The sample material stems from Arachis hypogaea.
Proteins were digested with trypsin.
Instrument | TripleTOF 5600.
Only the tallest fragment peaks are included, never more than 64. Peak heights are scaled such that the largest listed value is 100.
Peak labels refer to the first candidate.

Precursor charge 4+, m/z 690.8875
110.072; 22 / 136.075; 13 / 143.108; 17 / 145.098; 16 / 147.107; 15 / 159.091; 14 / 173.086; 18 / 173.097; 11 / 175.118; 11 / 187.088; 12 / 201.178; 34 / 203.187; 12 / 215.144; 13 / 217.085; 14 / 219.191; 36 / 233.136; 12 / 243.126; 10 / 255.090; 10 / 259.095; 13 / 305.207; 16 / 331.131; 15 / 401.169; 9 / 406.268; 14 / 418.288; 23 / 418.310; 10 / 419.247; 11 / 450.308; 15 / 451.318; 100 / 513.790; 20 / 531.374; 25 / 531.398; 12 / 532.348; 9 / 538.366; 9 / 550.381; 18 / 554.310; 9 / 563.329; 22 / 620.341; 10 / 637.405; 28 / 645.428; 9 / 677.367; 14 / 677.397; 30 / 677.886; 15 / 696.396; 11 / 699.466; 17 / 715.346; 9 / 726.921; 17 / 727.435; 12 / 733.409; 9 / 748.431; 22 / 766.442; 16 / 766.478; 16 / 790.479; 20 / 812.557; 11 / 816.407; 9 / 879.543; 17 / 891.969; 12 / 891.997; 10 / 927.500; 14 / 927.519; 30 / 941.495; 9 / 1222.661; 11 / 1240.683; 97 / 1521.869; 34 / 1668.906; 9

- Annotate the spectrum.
  110.072: imm(H)
451.318: y1
513.790: b7++
550.381: y2
563.329: b8++
726.921: b11++
879.543: y5
891.969: b14++
927.519: b6
1222.661: b9-H2O
1240.683: b9
1521.869: b12-H2O
1668.906: b13

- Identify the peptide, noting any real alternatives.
  1) (itraq8)-TLGVDHVVDLVSENVIESVK(itraq8), probability 99%

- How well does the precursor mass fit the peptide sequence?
  Since the calculated m/z is 690.8955, the error works out to -11.6 ppm.